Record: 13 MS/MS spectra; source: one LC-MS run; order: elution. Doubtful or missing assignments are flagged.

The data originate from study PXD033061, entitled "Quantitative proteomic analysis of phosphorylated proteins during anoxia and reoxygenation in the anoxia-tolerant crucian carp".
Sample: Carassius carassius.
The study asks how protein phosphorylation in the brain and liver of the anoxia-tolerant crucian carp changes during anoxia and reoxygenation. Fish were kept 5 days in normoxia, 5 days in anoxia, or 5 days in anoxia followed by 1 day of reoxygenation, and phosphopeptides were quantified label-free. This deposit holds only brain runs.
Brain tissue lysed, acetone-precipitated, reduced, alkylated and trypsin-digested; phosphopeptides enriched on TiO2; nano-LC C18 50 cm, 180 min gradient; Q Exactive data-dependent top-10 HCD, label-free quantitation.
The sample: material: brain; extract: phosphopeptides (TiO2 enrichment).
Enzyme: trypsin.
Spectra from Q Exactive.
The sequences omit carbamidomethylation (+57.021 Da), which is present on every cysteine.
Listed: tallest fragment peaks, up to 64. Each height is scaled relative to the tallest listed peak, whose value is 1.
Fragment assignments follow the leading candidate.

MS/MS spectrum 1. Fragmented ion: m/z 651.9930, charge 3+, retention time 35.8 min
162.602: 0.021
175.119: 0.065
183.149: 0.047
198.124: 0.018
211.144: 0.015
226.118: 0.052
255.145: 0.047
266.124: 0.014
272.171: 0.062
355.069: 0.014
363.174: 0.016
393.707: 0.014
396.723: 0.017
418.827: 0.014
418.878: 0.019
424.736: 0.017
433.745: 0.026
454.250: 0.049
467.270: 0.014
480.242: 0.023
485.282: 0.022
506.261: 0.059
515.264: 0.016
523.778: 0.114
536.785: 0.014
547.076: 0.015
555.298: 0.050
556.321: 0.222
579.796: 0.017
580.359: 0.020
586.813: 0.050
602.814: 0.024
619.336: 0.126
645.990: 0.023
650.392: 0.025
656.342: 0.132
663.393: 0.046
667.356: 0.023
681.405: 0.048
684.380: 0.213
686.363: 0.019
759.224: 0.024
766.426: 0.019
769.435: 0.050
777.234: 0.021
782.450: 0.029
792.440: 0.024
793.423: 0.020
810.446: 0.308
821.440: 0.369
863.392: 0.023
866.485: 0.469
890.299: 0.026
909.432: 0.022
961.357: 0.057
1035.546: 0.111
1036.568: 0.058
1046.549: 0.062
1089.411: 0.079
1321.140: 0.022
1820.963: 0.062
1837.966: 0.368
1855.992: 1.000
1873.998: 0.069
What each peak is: y1 = 175.12, y2-NH3 = 255.15, y2 = 272.17, b8-H3PO4++ = 454.25, b4-H3PO4 = 467.27, y4 = 485.28, y9-NH3++ = 515.26, y9++ = 523.78, y5 = 556.32, b5-H3PO4 = 580.36, b10-H3PO4++ = 586.81, precursor-H3PO4+++ = 619.34, precursor-H2O+++ = 645.99, y6-NH3 = 667.36, b6-H3PO4 = 681.41, y6 = 684.38, b12-H3PO4++ = 686.36, b7-H3PO4 = 810.45, y7 = 821.44, b9-H3PO4 = 1035.55, y9 = 1046.55
Proposed peptide: RQLS(+79.97)LTEPQHQANVPR
Assignment confidence: highly likely
Other candidates: RQLSLT(+79.97)EPQHQANVPR (less likely)
Localization is not certain.
Chemical formula: C79H133N28O28P | Cleavages seen: 7 of 15

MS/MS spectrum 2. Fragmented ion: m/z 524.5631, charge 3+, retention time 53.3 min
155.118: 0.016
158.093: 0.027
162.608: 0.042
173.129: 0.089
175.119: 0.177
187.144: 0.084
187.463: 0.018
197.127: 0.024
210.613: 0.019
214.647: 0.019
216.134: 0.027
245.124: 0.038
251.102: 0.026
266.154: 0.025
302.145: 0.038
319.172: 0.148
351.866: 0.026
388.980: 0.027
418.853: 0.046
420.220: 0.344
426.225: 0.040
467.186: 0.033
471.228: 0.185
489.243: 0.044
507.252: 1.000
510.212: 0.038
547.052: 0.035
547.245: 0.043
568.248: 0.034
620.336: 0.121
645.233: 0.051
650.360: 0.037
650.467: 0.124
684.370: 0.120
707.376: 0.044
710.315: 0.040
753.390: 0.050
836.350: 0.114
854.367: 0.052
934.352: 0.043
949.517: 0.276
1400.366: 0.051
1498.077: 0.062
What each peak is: y1-NH3 = 158.09, y1 = 175.12, y4++ = 210.61, b2 = 216.13, y2-NH3 = 245.12, y3-NH3 = 302.15, y3 = 319.17, y4 = 420.22, y5-H2O = 489.24, y5 = 507.25, y6 = 620.34, b5 = 645.23, b6-H3PO4 = 710.32, b8-H3PO4 = 854.37
Proposed peptide: SKS(+79.97)FDYGSLSTGSR
Assignment confidence: highly likely
Other candidates: S(+79.97)KSFDYGSLSTGSR (less likely)
Localization is not certain.
Chemical formula: C63H99N18O27P | Cleavages seen: 7 of 13 | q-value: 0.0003

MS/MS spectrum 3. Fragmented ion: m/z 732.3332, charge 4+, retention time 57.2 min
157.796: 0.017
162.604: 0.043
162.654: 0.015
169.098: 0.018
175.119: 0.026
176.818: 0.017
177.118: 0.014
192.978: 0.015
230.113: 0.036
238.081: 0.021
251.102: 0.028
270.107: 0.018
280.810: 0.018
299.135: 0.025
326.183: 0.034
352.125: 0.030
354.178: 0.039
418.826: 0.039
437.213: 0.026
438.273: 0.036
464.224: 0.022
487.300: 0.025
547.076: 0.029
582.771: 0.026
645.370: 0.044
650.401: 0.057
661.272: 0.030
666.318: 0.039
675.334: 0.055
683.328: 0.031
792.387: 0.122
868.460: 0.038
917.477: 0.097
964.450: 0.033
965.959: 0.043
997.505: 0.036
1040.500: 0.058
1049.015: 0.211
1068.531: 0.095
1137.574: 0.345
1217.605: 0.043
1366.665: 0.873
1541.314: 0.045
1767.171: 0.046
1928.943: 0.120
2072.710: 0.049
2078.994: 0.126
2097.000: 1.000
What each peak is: internal-PA = 169.10, y1 = 175.12, b2 = 251.10, y5 = 487.30, y7 = 645.37, y10 = 917.48, y21-NH3++ = 1040.50, y21++ = 1049.02, y12 = 1217.61, y19 = 1928.94, y21-H2O = 2078.99, y21 = 2097.00
Proposed peptide: YSQGGGS(+79.97)LPAGSTTHLDHYGNTGTGGVVR
Assignment confidence: more likely than not
Other candidates: YS(+79.97)QGGGSLPAGSTTHLDHYGNTGTGGVVR (less likely)
Localization is not certain.

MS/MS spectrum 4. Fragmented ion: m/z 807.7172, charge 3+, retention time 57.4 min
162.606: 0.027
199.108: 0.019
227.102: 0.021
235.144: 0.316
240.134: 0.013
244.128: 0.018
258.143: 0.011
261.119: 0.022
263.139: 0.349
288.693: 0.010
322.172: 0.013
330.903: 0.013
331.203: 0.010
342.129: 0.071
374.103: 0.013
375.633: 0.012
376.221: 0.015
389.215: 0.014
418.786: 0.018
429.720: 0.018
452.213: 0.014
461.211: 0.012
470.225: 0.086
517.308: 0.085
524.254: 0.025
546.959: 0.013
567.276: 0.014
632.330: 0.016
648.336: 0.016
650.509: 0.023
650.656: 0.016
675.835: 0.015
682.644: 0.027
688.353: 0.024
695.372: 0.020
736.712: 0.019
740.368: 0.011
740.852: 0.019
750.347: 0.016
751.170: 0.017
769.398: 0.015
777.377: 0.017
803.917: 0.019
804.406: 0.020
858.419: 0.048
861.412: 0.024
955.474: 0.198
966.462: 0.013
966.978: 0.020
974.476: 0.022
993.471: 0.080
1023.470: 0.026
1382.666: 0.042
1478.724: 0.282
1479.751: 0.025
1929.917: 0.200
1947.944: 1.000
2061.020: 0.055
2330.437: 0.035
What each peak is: internal-PE-CO = 199.11, internal-PE = 227.10, a2 = 235.14, internal-DK = 244.13, y2 = 261.12, b2 = 263.14, internal-PED = 342.13, b3 = 376.22, y3 = 389.22, y7++ = 429.72, internal-PEDK = 470.23, y4 = 517.31, internal-PEDKP = 567.28, y5 = 632.33, y17+++ = 682.64, internal-PPEDKK = 695.37, y14-H3PO4++ = 803.92, y7 = 858.42, y15-H3PO4++ = 861.41, y8 = 955.47, y17-H3PO4++ = 974.48, y17++ = 1023.47, y13-H3PO4 = 1478.72, y17-H3PO4 = 1947.94, y18-H3PO4 = 2061.02
Proposed peptide: VYLPEDKPPPYS(+79.97)PPEDKKNQ
Assignment confidence: almost certain
Chemical formula: C107H162N25O37P | Cleavages seen: 8 of 19

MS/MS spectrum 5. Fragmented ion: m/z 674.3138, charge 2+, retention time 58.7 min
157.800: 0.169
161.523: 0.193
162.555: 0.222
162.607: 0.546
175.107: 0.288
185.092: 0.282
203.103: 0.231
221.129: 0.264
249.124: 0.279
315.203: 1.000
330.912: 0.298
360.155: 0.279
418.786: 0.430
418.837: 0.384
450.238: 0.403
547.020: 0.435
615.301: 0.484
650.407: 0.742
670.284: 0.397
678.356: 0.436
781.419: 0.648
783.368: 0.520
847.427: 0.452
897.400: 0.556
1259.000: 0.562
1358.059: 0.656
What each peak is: a2 = 175.11, b2-H2O = 185.09, b2 = 203.10, y3 = 315.20, y6 = 670.28, b6 = 678.36, y7 = 783.37, y8 = 897.40
Proposed peptide: TTFTNLSTS(+79.97)PAK
Assignment confidence: more likely than not
Other candidates: TTFTNLST(+79.97)SPAK (less likely); TTFTNLS(+79.97)TSPAK (less likely)
Localization is not certain.

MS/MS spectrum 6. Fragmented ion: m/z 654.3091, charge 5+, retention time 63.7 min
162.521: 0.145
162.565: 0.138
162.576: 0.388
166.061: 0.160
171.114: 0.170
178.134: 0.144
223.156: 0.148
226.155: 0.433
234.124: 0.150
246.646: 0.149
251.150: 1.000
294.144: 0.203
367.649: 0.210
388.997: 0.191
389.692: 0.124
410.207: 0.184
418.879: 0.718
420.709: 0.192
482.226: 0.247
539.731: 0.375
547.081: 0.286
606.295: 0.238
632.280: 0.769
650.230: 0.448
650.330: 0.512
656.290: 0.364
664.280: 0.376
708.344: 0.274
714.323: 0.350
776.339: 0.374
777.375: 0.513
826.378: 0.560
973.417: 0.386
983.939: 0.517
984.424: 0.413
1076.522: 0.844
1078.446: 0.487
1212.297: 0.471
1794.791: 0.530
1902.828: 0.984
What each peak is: a2 = 223.16, b2 = 251.15, y9++ = 539.73, y16+++ = 656.29, y5 = 664.28, b6 = 777.38, y16++ = 983.94, b9 = 1076.52, y9 = 1078.45
Proposed peptide: LHNFHQLADPKPCFTFVHPTTDM(+15.99)NNNR
Assignment confidence: about even

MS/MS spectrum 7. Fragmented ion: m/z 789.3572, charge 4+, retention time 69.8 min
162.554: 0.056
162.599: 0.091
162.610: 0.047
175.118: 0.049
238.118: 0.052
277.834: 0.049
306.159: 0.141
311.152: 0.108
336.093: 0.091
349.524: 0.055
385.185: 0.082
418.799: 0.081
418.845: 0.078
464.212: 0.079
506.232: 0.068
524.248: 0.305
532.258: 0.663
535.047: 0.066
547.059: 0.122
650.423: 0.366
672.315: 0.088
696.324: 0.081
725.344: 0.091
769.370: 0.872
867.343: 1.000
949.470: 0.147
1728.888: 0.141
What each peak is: y1 = 175.12, y2 = 306.16, b6++ = 311.15, internal-PGT(+79.97) = 336.09, y7-H3PO4++ = 385.19, b5-H2O = 506.23, b5 = 524.25, y4 = 532.26, y6-H3PO4 = 672.32, y7-H3PO4 = 769.37, y7 = 867.34, b9 = 949.47
Proposed peptide: HGDTLPLSQPQSAHGTLVGGSSCPGT(+79.97)PEMR
Assignment confidence: highly likely
Chemical formula: C127H205N40O48PS2 | Cleavages seen: 7 of 29 | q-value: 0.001

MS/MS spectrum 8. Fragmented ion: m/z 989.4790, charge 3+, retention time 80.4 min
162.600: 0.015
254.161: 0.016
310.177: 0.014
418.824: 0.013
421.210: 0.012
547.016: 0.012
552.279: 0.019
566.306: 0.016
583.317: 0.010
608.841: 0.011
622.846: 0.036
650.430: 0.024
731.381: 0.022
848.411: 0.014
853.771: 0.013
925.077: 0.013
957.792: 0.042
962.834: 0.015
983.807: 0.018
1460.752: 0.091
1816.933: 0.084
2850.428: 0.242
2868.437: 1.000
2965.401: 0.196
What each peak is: b2 = 254.16, y2 = 310.18, y3-NH3 = 421.21, y4 = 552.28, b10-H3PO4++ = 566.31, b5 = 583.32, b11-H3PO4++ = 622.85, precursor-NH3+++ = 983.81, b13-H3PO4 = 1460.75, b16-H3PO4 = 1816.93
Proposed peptide: RPTVES(+79.97)HRVSITDLQDCVQLNQYK
Assignment confidence: about even
Other candidates: RPTVESHRVS(+79.97)ITDLQDCVQLNQYK (less likely)
Localization is not certain.

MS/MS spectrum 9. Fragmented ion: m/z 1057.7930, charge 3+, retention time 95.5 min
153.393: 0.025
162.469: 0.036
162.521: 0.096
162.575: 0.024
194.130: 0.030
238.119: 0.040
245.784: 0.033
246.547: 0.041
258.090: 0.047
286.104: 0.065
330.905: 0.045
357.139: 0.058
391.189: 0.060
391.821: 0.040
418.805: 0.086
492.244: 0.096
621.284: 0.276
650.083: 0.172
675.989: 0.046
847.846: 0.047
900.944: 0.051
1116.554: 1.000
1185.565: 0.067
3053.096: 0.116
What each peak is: internal-PC = 258.09, b3-H2O = 286.10, b4-H2O = 357.14, y3 = 391.19, y4 = 492.24, y5 = 621.28, y10 = 1116.55, y11-H3PO4 = 1185.57
Proposed peptide: TDSAPCAPLIETQSDSTNS(+79.97)PPTTVETSER
Assignment confidence: about even

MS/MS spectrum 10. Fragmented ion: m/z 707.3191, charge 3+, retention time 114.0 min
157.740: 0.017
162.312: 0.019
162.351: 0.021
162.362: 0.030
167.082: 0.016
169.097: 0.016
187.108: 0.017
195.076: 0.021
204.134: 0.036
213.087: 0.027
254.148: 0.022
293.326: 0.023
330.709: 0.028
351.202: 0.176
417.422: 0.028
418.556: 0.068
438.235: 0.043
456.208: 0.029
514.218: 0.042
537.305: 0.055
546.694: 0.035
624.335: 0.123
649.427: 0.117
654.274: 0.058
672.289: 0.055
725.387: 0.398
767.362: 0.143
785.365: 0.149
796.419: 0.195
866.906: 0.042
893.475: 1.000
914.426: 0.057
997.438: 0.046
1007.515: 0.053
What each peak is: internal-PA = 169.10, y2-NH3 = 187.11, y2 = 204.13, b3-H2O = 254.15, y3 = 351.20, y9-H2O++ = 438.24, b5-H3PO4 = 456.21, y5 = 537.31, y6 = 624.34, b7-H3PO4 = 672.29, y7 = 725.39, b8-H3PO4 = 785.37, y8 = 796.42, y9 = 893.48, y10 = 1007.52
Proposed peptide: GTLS(+79.97)DSEIETNPATSSVFGK
Assignment confidence: about even
Other candidates: GTLSDS(+79.97)EIETNPATSSVFGK (less likely); GT(+79.97)LSDSEIETNPATSSVFGK (less likely)
Localization is not certain.

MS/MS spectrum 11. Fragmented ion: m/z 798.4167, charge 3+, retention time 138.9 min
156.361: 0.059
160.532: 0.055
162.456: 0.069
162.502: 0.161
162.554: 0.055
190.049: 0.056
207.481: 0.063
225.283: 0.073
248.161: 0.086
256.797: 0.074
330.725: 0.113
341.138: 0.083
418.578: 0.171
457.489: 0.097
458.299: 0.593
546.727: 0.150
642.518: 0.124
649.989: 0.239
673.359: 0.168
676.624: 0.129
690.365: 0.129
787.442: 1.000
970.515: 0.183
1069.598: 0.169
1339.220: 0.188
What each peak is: y2 = 248.16, y4 = 458.30, b7 = 673.36, y7 = 787.44, b10 = 970.52, b11 = 1069.60
Proposed peptide: KAEASSVPSLVSALS(+79.97)VPTMPLTK
Assignment confidence: more likely than not
Other candidates: KAEASSVPSLVS(+79.97)ALSVPTMPLTK (less likely)
Localization is not certain.

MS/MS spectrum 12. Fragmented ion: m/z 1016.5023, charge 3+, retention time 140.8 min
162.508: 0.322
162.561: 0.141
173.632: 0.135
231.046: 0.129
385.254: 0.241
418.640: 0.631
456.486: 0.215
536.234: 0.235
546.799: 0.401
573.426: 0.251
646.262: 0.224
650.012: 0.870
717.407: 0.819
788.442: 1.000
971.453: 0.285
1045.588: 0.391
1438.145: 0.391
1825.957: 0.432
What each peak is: y3 = 385.25, y7 = 717.41, y8 = 788.44, y11 = 1045.59
Proposed peptide: INS(+79.97)VSNLHSVNDLLNSSQGSLAGFGAPLR
Assignment confidence: less likely
Other candidates: INSVS(+79.97)NLHSVNDLLNSSQGSLAGFGAPLR (less likely); INSVSNLHS(+79.97)VNDLLNSSQGSLAGFGAPLR (less likely); INSVSNLHSVNDLLNS(+79.97)SQGSLAGFGAPLR (less likely)
Localization is not certain.

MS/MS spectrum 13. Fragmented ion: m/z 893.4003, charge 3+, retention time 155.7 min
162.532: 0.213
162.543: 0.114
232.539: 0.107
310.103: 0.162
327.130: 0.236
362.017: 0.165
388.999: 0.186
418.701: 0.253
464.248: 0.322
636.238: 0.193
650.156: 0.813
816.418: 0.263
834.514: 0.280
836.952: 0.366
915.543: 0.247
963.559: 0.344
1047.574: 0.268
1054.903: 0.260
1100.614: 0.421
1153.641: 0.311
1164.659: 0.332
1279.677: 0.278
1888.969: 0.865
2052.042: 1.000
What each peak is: y7 = 834.51, y15++ = 836.95, y8 = 963.56, y9 = 1100.61, y17 = 1888.97, y18 = 2052.04
Proposed peptide: DSS(+79.97)QEYTDSTGIDVHEFLVNTLK
Assignment confidence: less likely
Other candidates: DS(+79.97)SQEYTDSTGIDVHEFLVNTLK (less likely); DSSQEY(+79.97)TDSTGIDVHEFLVNTLK (less likely); DSSQEYT(+79.97)DSTGIDVHEFLVNTLK (less likely)
Localization is not certain.